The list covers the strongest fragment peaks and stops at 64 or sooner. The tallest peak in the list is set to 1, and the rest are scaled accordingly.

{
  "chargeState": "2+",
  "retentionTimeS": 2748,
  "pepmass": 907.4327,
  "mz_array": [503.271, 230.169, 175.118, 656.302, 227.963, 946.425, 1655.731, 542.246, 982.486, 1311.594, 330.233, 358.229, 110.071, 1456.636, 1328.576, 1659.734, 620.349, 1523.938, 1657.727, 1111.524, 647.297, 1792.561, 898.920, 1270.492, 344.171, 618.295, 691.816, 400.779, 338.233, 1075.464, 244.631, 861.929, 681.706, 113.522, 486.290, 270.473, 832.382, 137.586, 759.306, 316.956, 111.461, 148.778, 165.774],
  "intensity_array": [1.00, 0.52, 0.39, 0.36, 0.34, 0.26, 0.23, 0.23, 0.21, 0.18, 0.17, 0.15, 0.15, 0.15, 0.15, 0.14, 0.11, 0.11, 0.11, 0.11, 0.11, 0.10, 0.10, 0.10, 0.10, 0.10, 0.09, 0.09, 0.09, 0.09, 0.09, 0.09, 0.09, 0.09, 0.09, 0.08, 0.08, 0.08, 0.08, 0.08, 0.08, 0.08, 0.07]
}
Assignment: [TMT6plex]-QQGC[Carbamidomethyl]EGGHLDAAWR, 0.99
Chemical formula: C73[13C]4H117N24[15N]O24S
Error: -1.1 ppm
Intensity explained: 66%
Backbone bonds with an ion: 10 of 13
Annotation: 110.071 (Imm-H) | 175.118 (y1) | 230.169 (whole tag) | 330.233 (a1) | 344.171 (y2-NH3) | 358.229 (b1) | 486.290 (b2) | 503.271 (y4) | 542.246 (b8++) | 618.295 (y5) | 647.297 (b10-H2O++) | 656.302 (b10++) | 691.816 (b11++) | 832.382 (b5) | 898.920 (prec-NH3++) | 946.425 (b7) | 982.486 (y9) | 1111.524 (y10) | 1311.594 (b10) | 1328.576 (y12) | 1456.636 (y13)

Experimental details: Sample: Drosophila melanogaster. enzyme=trypsin. Acquired on Orbitrap Fusion with HCD.